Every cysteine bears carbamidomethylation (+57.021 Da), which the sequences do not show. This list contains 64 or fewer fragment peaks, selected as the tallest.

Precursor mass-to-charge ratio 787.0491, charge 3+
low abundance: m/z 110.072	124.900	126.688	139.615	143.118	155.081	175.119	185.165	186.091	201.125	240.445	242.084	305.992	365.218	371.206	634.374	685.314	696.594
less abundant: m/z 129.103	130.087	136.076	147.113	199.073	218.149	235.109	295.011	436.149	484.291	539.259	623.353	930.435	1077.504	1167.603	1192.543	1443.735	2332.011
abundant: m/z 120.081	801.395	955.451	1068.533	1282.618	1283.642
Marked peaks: 147.113 (y1 +K) | 218.149 (y2 +A) | 365.218 (y3 +F) | 801.395 (y7) | 930.435 (y8 +E) | 1077.504 (y9 +F) | 539.259 (y9(2+)) | 1192.543 (y10 +D) | 955.451 (b9) | 1068.533 (b10 +L) | 1167.603 (b11 +V) | 1282.618 (b12 +D) | 129.103 (y1-18) | 130.087 (y1-17) | 201.125 (y2-17) | 371.206 (internal-RVD) | 484.291 (internal-LRVD) | 110.072 (imm. H) | 120.081 (imm. F)
Rank 1: [Gln->pyro-Glu]-QGSSELRVDLVDFEGNHQFAK, good
Mods: cyclisation to pyroglutamate on the N-terminus
Calculated mass: 2358.1240 Da
Precursor error: +0.6 ppm
Share of listed intensity explained: 70%
Bond coverage: 9 of 20
Source protein: Ficolin-1 (FCN1, O00602)
Protein positions: 199-219
Protein's organism: Homo sapiens
Neutral mass: 2358.125 Da
Order taken from the database: Q1-D9, G15-Q18

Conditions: Sample from Homo sapiens. The technique used to fragment the peptides was HCD.